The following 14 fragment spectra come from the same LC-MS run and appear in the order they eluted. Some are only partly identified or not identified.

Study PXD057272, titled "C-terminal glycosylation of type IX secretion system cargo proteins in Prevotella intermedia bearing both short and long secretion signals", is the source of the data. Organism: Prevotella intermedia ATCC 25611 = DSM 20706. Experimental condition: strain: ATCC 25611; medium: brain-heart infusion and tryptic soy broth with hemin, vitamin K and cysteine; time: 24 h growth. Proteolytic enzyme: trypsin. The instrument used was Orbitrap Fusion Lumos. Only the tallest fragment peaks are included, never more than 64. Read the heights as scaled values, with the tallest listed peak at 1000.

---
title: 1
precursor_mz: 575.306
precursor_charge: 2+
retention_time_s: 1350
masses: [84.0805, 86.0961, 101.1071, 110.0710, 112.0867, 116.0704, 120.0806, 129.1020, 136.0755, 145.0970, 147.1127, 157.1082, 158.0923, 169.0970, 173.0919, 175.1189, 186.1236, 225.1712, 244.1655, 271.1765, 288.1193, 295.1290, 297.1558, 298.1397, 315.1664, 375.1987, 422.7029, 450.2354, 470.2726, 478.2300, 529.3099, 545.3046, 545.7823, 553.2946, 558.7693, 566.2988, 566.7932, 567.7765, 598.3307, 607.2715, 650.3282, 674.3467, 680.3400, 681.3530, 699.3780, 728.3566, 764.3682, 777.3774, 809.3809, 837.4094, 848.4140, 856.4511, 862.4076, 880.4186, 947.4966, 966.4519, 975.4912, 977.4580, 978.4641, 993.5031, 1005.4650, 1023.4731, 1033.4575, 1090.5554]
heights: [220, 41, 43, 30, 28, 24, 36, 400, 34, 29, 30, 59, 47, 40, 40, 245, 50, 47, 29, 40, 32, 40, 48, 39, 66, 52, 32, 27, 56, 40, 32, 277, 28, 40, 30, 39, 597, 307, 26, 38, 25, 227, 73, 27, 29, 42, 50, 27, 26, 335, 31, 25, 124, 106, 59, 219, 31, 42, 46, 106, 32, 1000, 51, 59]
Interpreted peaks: y_1+ +R at 175.12 | y_6+ at 680.34 | y_7+ +E at 809.38 | y_8+ +A at 880.42 | y_9+ +I at 993.50 | b_4+ at 470.27 | b_6+ +GA at 598.33 | b_7+ +T at 699.38 | b_8+ +M[+31.9898] at 862.41 | b_9+ +I at 975.49 | y_1-H2O+ at 157.11 | y_1-NH3+ at 158.09 | y_2-NH3+ at 271.18 | b_8-H2O++ at 422.70 | a_9+ at 947.50 | precursor-H2O++ at 566.30 | precursor-NH3++ at 566.79 | immonium L/I at 86.10 | immonium R-NH3 at 112.09
Possible sequences:
1. RIAEGATM[+31.9898]IR, 90%
Matched intensity: 29%; Source protein: Pyridoxal 5'-phosphate synthase subunit PdxS (pdxS, A0A0S3UJQ7); Observed mass: 1148.597 Da

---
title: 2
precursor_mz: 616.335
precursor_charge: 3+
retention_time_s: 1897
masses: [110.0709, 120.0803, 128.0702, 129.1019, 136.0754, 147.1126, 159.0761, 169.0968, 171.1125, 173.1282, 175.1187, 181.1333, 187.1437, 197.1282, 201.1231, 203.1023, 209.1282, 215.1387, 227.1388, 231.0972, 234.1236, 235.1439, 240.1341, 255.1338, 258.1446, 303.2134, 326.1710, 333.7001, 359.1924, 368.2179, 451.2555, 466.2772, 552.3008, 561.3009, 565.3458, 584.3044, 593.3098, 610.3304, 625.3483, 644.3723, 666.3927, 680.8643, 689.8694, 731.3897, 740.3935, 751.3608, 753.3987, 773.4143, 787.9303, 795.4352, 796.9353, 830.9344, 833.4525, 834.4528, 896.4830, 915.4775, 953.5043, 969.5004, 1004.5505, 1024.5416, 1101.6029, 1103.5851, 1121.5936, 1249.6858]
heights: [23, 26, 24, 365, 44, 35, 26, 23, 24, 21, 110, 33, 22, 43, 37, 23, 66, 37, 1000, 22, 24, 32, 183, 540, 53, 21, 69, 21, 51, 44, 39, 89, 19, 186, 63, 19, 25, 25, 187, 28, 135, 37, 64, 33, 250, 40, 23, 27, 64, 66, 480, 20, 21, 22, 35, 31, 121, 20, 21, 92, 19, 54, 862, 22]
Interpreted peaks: y_1+ +K at 147.11 | y_5+ at 666.39 | y_5++ at 333.70 | y_6+ +E at 795.44 | y_7+ +T at 896.48 | y_8+ +G at 953.50 | precursor-NH3+++ at 610.33 | immonium F at 120.08 | immonium Y at 136.08
Possible sequences:
1. EAYRLLFGTEYDIKK with an M+1 precursor, 60%
2. anything else, 40%
Observed mass: 1845.983 Da (M+1 peak)

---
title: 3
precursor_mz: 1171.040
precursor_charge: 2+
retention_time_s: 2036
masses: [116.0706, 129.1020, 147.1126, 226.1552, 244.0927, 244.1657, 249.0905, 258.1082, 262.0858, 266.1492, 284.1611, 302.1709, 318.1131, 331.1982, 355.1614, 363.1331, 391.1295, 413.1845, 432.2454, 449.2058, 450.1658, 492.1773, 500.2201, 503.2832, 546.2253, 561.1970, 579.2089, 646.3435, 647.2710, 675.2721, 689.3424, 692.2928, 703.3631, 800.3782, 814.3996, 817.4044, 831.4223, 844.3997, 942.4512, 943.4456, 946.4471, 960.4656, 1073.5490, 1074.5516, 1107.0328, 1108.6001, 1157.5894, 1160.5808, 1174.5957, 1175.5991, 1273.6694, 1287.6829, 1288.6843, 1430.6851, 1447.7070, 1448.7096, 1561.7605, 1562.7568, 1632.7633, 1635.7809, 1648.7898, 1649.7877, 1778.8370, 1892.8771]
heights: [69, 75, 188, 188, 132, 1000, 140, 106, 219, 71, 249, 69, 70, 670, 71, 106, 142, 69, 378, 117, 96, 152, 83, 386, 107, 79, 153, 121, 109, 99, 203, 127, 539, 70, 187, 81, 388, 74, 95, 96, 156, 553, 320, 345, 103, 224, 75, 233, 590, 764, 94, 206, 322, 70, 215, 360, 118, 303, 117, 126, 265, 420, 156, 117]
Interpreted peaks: y_1+ +K at 147.11 | y_2+ +P at 244.17 | y_3+ +S at 331.20 | y_4+ +T at 432.25 | y_5+ +A at 503.28 | b_3+ +LST at 302.17 | y_1-H2O+ at 129.10 | y_2-H2O+ at 226.16 | b_3-H2O+ at 284.16
Possible sequences:
1. LSTMNEN[+0.9840]SC[+57.0215]ILLDQSEATSPK with an M+2 precursor, 45%
2. LSTMN[+0.9840]ENSC[+57.0215]ILLDQSEATSPK with an M+2 precursor, 30%
3. LSTMNENSC[+57.0215]ILLDQ[+0.9840]SEATSPK with an M+2 precursor, 5%
4. anything else, 20%
Source protein: Uncharacterized protein (CTM59_05620, A0A2M8TNQ5); Observed mass: 2340.065 Da (M+2 peak)

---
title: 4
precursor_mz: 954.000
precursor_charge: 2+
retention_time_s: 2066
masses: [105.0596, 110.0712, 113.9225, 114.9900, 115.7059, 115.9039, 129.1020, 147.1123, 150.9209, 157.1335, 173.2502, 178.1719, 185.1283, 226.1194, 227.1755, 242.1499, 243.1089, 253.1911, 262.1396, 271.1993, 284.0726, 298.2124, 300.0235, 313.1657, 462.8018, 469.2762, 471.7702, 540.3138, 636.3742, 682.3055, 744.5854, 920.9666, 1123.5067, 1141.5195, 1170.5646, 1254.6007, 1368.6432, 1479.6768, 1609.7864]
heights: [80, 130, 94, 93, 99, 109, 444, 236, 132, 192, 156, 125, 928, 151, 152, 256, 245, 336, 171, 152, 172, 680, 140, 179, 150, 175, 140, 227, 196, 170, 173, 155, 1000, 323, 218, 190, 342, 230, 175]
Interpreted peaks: y_1+ +K at 147.11 | y_2+ +D at 262.14 | y_5+ +EQY at 682.31 | y_8+ +W[+15.9949]KE at 1141.52 | y_9+ +I at 1254.60 | y_10+ +N at 1368.64 | y_12+ +IQ at 1609.79 | b_2+ +IA at 185.13 | b_3+ +L at 298.21 | y_1-H2O+ at 129.10 | y_8-H2O+ at 1123.51 | y_11-NH3+ at 1479.68 | b_6-NH3+ at 636.37 | b_9-NH3++ at 540.31 | a_2+ at 157.13 | internal-LI at 227.18 | internal-IQ at 242.15 | internal-QN at 243.11 | internal-LIQN at 469.28
Possible sequences:
1. IALIQNIW[+15.9949]KEEQYDK, 70%
2. anything else, 30%
Observed mass: 1905.985 Da

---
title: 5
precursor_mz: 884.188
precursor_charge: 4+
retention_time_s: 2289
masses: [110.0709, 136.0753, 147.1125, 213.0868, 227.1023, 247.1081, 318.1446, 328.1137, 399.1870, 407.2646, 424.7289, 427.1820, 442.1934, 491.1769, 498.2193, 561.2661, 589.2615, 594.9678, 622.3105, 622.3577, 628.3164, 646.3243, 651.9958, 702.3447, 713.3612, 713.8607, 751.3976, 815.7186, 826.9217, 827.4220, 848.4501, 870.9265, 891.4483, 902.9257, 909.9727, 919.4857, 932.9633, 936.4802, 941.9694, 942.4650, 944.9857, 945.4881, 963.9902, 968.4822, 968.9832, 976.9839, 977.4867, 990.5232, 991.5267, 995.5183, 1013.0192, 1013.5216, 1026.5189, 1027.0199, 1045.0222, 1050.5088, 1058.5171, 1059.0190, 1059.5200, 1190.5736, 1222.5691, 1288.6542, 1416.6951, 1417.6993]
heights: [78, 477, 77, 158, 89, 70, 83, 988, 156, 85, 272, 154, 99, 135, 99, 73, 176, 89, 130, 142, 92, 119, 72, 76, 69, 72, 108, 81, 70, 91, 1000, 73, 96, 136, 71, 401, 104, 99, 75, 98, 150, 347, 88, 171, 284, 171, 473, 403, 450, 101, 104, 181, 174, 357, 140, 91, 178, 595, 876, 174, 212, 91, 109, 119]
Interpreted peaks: none
Possible sequences: no reliable match
Observed mass: 3532.723 Da

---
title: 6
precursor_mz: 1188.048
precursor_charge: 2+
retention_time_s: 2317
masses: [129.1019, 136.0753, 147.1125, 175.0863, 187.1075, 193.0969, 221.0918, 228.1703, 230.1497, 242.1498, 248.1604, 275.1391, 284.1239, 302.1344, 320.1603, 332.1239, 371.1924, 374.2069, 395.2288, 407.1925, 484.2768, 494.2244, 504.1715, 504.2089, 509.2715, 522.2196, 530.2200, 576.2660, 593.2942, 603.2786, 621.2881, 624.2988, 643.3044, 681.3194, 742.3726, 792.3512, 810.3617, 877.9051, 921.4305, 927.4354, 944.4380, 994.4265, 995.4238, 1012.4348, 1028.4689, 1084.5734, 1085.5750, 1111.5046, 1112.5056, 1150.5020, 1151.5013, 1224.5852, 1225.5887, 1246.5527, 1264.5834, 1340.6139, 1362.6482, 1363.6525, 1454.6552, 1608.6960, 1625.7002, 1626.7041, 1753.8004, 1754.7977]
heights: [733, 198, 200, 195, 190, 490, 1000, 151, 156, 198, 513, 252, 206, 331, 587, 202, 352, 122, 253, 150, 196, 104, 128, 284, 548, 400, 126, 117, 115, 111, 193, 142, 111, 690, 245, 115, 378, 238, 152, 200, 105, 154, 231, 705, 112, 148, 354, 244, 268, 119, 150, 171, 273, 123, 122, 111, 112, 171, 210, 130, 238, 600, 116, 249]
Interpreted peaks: y_1+ +K at 147.11 | y_2+ +T at 248.16 | y_3+ +F at 395.23 | y_4+ +N at 509.27 | y_5+ +D at 624.30 | y_6+ +G at 681.32 | y_7+ +E at 810.36 | y_1-H2O+ at 129.10 | y_2-H2O+ at 230.15 | y_7-H2O+ at 792.35 | immonium Y at 136.08
Possible sequences:
1. AYVSDVKGDN[+0.9840]DLVWEGDNFTK with an M+2 precursor, 90%
Matched intensity: 24%; Source protein: Hemin-binding protein (CUC04_06160, A0A2G9IGV6); Observed mass: 2374.081 Da (M+2 peak)

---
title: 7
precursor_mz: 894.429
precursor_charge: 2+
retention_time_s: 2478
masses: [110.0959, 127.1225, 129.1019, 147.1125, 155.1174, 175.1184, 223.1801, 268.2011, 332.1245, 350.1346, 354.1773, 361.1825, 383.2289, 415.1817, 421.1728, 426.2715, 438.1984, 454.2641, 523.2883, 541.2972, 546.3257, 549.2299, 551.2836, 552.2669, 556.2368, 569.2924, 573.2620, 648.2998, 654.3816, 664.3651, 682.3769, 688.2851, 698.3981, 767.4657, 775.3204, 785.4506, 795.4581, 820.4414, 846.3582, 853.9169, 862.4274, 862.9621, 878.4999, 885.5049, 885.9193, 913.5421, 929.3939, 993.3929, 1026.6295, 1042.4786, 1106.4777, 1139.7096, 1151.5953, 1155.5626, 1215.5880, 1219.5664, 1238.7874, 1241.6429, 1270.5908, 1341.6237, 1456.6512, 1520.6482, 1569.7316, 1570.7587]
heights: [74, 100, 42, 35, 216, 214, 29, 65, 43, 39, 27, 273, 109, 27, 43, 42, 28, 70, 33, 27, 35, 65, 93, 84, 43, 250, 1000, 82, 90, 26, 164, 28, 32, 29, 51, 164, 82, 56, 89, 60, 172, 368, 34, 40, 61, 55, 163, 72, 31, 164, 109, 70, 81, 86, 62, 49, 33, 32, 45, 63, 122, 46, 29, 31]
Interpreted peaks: y_1+ +R at 175.12 | y_3+ +AD at 361.18 | y_5+ +PD at 573.26 | y_6+ +D at 688.29 | y_7+ +S at 775.32 | y_8+ +A at 846.36 | y_9+ +M[+15.9949] at 993.39 | y_10+ +L at 1106.48 | y_11+ +I at 1219.57 | y_14+ +DAD at 1520.65 | b_1+ +[+26.0157]-K at 155.12 | b_2+ +L at 268.20 | b_3+ +D at 383.23 | b_4+ +A at 454.26 | b_5+ +D at 569.29 | b_6+ +I at 682.38 | b_7+ +L at 795.46 | b_11+ at 1215.59 | y_5-NH3+ at 556.24 | y_9-CH4SO+ at 929.39 | y_10-CH4SO+ at 1042.48 | y_11-CH4SO+ at 1155.56 | y_12-CH4SO+ at 1270.59 | y_13-CH4SO+ at 1341.62 | y_14-CH4SO+ at 1456.65 | y_15-CH4SO+ at 1569.73 | b_5-H2O+ at 551.28 | b_5-NH3+ at 552.27 | b_6-H2O+ at 664.37 | b_8-CH4SO+ at 878.50 | b_11-CH4SO+ at 1151.60 | a_1+ at 127.12 | a_4+ at 426.27 | a_5+ at 541.30 | a_6+ at 654.38 | a_7+ at 767.47 | precursor-CH4SO++ at 862.43 | precursor-NH3++ at 885.92 | internal-LDAD at 415.18
Possible sequences:
1. [+26.0157]-KLDADILM[+15.9949]ASDPDADR, 85%
2. anything else, 15%
Matched intensity: 75%; Observed mass: 1786.843 Da

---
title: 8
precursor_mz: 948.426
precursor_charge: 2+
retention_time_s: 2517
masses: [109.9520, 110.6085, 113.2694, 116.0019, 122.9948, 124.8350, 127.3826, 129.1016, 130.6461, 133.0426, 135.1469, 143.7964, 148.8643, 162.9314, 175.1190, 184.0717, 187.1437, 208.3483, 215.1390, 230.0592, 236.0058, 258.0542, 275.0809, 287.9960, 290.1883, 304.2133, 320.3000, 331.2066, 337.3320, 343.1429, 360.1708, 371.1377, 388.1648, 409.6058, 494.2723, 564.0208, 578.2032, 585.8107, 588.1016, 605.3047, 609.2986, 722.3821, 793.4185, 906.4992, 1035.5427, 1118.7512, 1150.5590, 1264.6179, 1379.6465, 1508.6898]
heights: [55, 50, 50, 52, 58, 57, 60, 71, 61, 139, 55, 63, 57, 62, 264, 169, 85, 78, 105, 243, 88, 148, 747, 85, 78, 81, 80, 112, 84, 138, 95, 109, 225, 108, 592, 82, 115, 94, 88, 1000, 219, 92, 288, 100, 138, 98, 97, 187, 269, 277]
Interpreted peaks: none
Possible sequences: unassigned
Observed mass: 1894.837 Da

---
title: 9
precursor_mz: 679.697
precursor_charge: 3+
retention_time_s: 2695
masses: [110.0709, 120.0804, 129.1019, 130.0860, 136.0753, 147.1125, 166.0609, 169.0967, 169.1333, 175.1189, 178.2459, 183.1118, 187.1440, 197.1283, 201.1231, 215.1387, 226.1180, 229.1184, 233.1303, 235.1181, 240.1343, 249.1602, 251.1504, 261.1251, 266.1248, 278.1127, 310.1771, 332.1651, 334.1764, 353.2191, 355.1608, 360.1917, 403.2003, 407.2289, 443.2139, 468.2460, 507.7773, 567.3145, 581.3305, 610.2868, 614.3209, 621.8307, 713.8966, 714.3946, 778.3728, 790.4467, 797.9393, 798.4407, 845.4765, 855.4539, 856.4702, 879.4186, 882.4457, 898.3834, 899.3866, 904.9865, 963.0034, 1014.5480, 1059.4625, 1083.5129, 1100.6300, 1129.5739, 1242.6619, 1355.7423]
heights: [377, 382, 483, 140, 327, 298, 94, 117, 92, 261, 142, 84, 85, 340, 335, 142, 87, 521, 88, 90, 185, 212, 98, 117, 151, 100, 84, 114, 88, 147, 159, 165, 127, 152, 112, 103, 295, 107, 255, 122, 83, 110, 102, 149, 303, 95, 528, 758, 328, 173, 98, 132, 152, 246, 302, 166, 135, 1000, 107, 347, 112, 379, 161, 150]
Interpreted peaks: y_1+ +R at 175.12 | y_8+ at 1014.55 | y_8++ at 507.78 | y_9+ +D at 1129.57 | y_10+ +L at 1242.66 | y_10++ at 621.83 | y_11+ +L at 1355.74 | y_12++ +A at 713.90 | y_14++ +PA at 797.94 | y_15++ +D at 855.45 | y_16++ +V at 904.99 | b_2+ +ID at 229.12 | b_4+ +VD at 443.21 | b_3-H2O+ at 310.18 | a_2+ at 201.12 | internal-PAA at 240.13 | internal-PAAL at 353.22 | internal-DPAA at 355.16 | internal-PAALLD at 581.33 | immonium H at 110.07 | immonium F at 120.08 | y_12++ iso1 at 714.39 | y_14++ iso1 at 798.44
Possible sequences:
1. IDVDPAALLDPSNKFH[+15.9949]LR, 40%
2. IDVDPAALLDP[+15.9949]SNKFHLR, 30%
3. anything else, 30%
Observed mass: 2036.069 Da

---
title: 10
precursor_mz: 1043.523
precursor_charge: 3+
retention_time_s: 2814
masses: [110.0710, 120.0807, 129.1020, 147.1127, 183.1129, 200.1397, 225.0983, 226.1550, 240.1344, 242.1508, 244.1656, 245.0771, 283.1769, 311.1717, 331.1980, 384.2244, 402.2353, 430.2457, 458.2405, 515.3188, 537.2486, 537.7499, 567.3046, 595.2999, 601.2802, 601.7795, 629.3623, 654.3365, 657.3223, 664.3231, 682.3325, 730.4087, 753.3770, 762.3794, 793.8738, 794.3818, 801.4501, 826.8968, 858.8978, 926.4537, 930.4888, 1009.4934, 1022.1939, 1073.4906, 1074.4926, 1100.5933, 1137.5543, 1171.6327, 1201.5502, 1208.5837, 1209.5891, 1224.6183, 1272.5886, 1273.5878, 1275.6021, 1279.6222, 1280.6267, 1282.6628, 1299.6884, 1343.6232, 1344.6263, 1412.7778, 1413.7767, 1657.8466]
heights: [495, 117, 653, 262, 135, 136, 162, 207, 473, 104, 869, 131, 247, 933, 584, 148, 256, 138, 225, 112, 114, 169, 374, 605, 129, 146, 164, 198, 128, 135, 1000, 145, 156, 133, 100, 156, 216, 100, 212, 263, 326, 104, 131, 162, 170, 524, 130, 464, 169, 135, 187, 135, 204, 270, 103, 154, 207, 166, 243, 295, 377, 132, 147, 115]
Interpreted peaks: none
Possible sequences: unassigned
Observed mass: 3127.547 Da

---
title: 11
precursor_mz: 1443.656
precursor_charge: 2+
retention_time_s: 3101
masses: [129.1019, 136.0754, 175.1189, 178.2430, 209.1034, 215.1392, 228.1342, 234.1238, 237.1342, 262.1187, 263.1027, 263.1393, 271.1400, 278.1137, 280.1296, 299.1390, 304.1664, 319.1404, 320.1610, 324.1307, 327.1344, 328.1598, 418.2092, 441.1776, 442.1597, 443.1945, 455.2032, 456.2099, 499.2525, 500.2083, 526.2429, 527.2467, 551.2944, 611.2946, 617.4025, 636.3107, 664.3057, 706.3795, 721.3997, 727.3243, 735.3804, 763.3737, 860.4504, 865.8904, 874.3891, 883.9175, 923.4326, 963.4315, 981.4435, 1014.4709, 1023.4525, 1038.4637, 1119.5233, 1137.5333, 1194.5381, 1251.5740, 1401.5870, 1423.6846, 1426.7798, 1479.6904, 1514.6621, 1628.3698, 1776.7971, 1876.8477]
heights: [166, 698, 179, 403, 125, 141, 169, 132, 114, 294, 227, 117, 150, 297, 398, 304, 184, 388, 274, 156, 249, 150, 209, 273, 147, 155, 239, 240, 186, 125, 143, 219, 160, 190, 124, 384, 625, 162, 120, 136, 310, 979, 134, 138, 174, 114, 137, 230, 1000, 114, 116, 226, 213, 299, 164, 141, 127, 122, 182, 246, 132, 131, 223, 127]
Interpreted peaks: y_2+ +NF at 280.13 | y_3+ +Y at 443.19 | y_8+ at 1023.45 | b_8+ at 981.44 | b_9+ +G at 1038.46 | b_10+ +V at 1137.53 | b_11+ +N at 1251.57 | b_13+ +LD at 1479.69 | y_2-H2O+ at 262.12 | y_2-NH3+ at 263.10 | b_8-H2O+ at 963.43 | b_10-H2O+ at 1119.52 | b_16-NH3++ at 874.39 | b_17-H2O++ at 923.43 | internal-GVN at 271.14 | internal-FGV at 304.17 | internal-NFG at 319.14 | internal-GVY at 320.16 | internal-DAH at 324.13 | internal-NNV at 328.16 | internal-VNFG at 418.21 | internal-YYN at 441.18 | immonium Y at 136.08
Possible sequences:
1. ADK[+58.0055]DAHVWGVNLDGNNVNFGVYYNF, 35%
2. anything else, 65%
Observed mass: 2885.297 Da

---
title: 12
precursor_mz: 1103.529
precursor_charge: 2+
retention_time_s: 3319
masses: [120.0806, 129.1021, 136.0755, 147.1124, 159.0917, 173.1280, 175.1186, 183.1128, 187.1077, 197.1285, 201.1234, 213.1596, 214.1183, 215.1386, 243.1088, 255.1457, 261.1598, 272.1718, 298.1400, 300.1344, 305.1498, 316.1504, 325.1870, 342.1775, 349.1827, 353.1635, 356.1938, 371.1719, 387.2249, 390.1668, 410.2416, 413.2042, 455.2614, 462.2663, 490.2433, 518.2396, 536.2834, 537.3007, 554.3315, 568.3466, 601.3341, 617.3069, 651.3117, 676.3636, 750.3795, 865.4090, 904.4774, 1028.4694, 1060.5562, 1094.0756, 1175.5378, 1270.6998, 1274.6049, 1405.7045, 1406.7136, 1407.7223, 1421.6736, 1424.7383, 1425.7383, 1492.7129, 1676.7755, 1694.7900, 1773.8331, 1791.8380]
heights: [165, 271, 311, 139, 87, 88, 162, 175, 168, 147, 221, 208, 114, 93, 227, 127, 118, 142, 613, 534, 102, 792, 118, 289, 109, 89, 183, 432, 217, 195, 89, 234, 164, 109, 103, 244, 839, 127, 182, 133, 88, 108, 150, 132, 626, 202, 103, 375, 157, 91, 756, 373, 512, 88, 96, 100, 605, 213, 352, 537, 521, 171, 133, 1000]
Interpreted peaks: y_1+ +R at 175.12 | y_2+ +P at 272.17 | y_4+ +TY at 536.28 | y_5+ +D at 651.31 | y_6+ +V at 750.38 | y_7+ +D at 865.41 | y_8+ +Y at 1028.47 | y_9+ +F at 1175.54 | y_10+ +V at 1274.60 | y_11+ +F at 1421.67 | y_12+ +A at 1492.71 | b_2+ +IT at 215.14 | y_2-NH3+ at 255.15 | b_2-H2O+ at 197.13 | internal-TDV-H2O at 298.14 | internal-TDV at 316.15 | internal-TDVP at 413.20 | immonium F at 120.08 | immonium Y at 136.08 | immonium W at 159.09
Possible sequences:
1. ITDVPWAFVFYDVDTYPR with an M+2 precursor, 90%
Matched intensity: 46%; Source protein: Phosphatidylglycerol--prolipoprotein diacylglyceryl transferase (lgt, A0A1P8JIK7); Observed mass: 2205.043 Da (M+2 peak)

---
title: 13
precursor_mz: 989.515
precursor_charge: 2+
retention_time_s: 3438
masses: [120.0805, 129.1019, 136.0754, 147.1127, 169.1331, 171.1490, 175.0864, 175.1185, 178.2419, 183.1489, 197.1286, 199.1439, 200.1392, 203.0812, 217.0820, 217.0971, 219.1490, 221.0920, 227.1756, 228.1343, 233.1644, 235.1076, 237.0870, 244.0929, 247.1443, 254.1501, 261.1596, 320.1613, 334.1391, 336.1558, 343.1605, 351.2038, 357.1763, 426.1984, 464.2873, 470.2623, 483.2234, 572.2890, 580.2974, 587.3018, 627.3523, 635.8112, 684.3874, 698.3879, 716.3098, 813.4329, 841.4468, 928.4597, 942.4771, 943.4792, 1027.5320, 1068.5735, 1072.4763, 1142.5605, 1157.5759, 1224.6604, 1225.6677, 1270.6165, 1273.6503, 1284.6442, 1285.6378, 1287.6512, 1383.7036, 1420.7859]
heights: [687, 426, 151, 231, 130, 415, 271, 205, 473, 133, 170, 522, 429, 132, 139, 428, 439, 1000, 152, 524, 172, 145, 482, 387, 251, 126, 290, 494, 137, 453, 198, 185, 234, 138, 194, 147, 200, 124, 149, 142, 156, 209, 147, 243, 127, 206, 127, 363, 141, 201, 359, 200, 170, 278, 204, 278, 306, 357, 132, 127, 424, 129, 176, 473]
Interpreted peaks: y_1+ +K at 147.11 | y_3+ +GF at 351.20 | y_4+ +L at 464.29 | y_5+ +Y at 627.35 | y_6+ +A at 698.39 | y_7+ +E[+14.0157] at 841.45 | y_9+ +NL at 1068.57 | y_11+ +GV at 1224.66 | y_13+ +PV at 1420.79 | b_2+ +NL at 228.13 | b_3+ +D at 343.16 | y_1-H2O+ at 129.10 | b_4-H2O+ at 426.20 | a_2+ at 200.14 | internal-PVG at 254.15 | internal-VNLE[+14.0157] at 470.26 | immonium F at 120.08 | immonium Y at 136.08 | y_11+ iso1 at 1225.67
Possible sequences:
1. NLDTNPVGVNLE[+14.0157]AYLGFK, 90%
Matched intensity: 30%; Observed mass: 1977.015 Da

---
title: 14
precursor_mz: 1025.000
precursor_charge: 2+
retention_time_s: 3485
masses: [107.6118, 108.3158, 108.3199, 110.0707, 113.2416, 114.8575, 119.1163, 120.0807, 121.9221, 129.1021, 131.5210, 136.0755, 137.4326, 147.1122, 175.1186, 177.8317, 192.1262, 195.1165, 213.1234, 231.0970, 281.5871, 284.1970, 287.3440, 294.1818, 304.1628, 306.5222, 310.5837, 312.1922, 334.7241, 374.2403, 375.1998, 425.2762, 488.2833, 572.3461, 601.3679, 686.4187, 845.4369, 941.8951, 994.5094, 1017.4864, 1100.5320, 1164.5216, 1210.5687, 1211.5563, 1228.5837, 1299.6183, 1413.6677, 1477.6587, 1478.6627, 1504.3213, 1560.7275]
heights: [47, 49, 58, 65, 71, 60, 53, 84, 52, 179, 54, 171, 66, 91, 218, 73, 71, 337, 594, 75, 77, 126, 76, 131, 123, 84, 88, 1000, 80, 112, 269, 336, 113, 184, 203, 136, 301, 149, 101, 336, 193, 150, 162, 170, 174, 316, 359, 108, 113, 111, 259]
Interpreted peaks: y_1+ +R at 175.12 | y_2+ +E at 304.16 | y_3+ +A at 375.20 | y_4+ +L at 488.28 | y_5+ +L at 601.37 | y_7+ +ED at 845.44 | y_9+ +GD at 1017.49 | y_10+ +M[+15.9949] at 1164.52 | y_13+ +NAQ at 1477.66 | b_2+ +[+42.0106]-LG at 213.12 | b_3+ +V at 312.19 | b_4+ +L at 425.28 | b_5+ +F at 572.35 | y_11-CH4SO+ at 1228.58 | y_12-CH4SO+ at 1299.62 | y_13-CH4SO+ at 1413.67 | y_14-CH4SO+ at 1560.73 | b_3-H2O+ at 294.18 | a_3+ at 284.20 | immonium F at 120.08 | y_13+ iso1 at 1478.66
Possible sequences:
1. [+42.0106]-LGVLFNAQM[+15.9949]GDEDLLAER, 90%
Matched intensity: 64%; Observed mass: 2047.985 Da